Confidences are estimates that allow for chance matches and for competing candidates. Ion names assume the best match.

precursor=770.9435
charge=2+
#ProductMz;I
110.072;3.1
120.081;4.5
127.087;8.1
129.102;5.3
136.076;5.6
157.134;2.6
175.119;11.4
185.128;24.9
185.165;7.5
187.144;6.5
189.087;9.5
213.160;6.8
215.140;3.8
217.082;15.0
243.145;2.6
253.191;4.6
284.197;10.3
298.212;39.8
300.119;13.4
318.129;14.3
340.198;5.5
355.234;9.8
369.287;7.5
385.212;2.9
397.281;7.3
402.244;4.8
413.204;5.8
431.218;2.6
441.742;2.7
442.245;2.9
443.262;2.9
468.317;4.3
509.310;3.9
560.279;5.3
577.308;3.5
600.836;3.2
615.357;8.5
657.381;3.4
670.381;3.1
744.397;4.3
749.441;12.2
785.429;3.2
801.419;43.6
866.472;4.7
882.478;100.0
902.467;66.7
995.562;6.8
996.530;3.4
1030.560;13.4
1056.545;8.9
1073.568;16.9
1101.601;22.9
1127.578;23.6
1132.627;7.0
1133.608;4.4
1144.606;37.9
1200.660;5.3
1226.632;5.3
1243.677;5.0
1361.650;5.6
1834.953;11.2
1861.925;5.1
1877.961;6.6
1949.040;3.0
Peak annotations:
ion	m/z
y1 +R	175.119
y3 +NI	402.244
y5 +NV	615.357
y6 +E	744.397
y7 +G	801.419
y8 +T	902.467
y9 +K(carb)	1073.568
y10 +A	1144.606
y11 +V	1243.677
b2 +LA	185.128
b3 +L	298.212
b4 +V	397.281
b5 +A	468.317
y9-NH3	1056.545
y10-NH3	1127.578
a2	157.134
a4	369.287
internal LV-CO	185.165
internal LV	213.160
internal AK(carb)	243.145
internal ALV	284.197
internal ALVA	355.234
internal VAK(carb)T	443.262
ID: LALVAK(carb)TGENVNIR
Confidence: probable
Chemical formula: C66H117N21O21; Mass error: -0.5 ppm; Cleavages seen: 10 of 13; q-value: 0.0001; Protein: Elongation factor Ts (tsf, O82851); Taxon: Pseudomonas aeruginosa; Residues the ladder does not order: L1-A2, N10-V11, N12-I13

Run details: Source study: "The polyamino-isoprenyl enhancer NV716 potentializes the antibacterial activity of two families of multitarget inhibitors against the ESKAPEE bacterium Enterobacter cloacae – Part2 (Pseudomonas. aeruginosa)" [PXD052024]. Sample species: Pseudomonas aeruginosa BWHPSA046. Lysate (1 mg/mL) incubated with CyC32yne 200 µM or DMSO overnight; click reaction with desthiobiotin-PEG3-azide; acetone precipitation; streptavidin enrichment; in-gel trypsin digestion; nanoLC-MS/MS on Q Exactive Plus (HCD). The sample: strain: PAO1; material: total cell lysate; extract: streptavidin enrichment of desthiobiotin-clicked proteins. Peptides were generated by digestion with trypsin. Acquired on Q Exactive Plus. Note that fragments of known charge are reported as if singly charged.